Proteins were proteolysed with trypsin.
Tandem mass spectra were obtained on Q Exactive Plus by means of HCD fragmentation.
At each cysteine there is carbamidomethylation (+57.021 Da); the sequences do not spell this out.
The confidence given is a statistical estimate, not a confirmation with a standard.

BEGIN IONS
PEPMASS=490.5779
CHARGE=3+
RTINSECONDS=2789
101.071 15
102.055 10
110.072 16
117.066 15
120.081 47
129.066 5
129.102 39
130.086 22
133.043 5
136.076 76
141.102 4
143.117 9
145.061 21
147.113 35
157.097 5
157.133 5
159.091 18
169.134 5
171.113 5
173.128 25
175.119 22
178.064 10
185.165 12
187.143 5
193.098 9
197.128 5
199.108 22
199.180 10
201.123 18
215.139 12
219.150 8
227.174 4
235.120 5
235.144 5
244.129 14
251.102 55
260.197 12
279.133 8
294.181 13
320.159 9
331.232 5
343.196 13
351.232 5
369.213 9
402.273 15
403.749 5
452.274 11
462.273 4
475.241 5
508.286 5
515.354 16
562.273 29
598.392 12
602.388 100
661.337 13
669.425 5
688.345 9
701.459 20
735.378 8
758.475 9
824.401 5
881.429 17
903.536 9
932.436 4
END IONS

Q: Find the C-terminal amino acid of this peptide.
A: Lysine (K)

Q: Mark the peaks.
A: 147.113 [y1 +K]; 260.197 [y2 +L]; 187.143 [y3^2 +L]; 598.392 [y6 +PGA]; 669.425 [y7 +A]; 403.749 [y8^2 +H]; 903.536 [y9 +P]; 452.274 [y9^2]; 129.102 [y1-H2O]; 130.086 [y1-NH3]; 251.102 [a2]; 101.071 [Q immonium]; 110.072 [H immonium]; 133.043 [C(cam) immonium]; 136.076 [Y immonium]

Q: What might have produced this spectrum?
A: DYCQPHAPGALLK
Probability: 0.99

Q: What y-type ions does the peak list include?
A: y1, y2, y3, y6, y7, y8 and y9.

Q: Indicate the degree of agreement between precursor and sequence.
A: Referenced to the computed m/z of 490.5784, the error is -1.0 ppm.

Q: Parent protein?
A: L-fucose kinase (FCSK, Q8N0W3), residues 785 to 797.